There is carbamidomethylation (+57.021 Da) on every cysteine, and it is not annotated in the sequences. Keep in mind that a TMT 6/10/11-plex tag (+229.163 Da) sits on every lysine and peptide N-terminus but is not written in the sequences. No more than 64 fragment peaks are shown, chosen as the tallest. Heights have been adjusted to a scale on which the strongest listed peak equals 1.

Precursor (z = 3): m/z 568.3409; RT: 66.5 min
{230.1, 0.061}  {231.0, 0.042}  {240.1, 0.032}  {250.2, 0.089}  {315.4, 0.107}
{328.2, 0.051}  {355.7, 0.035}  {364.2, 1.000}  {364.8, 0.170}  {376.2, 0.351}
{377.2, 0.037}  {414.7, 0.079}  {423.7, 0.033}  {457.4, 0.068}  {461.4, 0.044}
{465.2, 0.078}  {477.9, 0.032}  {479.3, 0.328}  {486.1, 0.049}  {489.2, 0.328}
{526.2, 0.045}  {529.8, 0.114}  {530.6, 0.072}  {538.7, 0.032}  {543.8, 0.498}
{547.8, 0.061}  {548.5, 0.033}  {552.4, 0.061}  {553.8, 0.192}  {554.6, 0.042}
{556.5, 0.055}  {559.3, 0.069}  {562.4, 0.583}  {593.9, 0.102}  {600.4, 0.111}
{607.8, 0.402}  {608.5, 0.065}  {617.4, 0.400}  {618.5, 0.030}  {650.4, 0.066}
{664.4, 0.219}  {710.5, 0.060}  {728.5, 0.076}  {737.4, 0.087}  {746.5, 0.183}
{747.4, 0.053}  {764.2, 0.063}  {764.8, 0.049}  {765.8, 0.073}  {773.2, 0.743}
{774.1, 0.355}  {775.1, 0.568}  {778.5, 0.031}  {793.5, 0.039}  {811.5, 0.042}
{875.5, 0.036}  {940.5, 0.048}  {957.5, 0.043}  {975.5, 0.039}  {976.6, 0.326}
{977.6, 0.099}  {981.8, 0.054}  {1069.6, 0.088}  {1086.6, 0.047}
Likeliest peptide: IRLDTEEQLK
Conf.: 0.99
PTMs: only the fixed ones | Formula: C69[13C]8H133N17[15N]2O23 | Intensity explained: 60% | Bonds covered: 7 of 9 | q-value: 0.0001 | Organism: Homo sapiens | Precursor neutral mass: 1702.001 Da | Stretches of unproven order: I1-R2, L3-D4
Assigned peaks:
250.2	b2++
315.4	a1
364.2	b4++
376.2	y1
377.2	y1 13C
479.3	b6++
489.2	y6++ or y2
543.8	b7++
562.4	prec-H2O+++
593.9	y8-H2O++
600.4	y3-NH3
607.8	b8++
617.4	y3
618.5	y3 13C
664.4	b9++
710.5	b4-NH3
728.5	y4-H2O
746.5	y4
747.4	y4 13C
811.5	b5-NH3
875.5	y5
940.5	b6-NH3
957.5	b6
976.6	y6
977.6	y6 13C
1069.6	b7-NH3
1086.6	b7

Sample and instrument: Material from Homo sapiens was analysed. The proteins underwent trypsin digestion. Precursors were fragmented using CID; instrument: Orbitrap Fusion Lumos. Fragment m/z values are accurate only to about 0.5.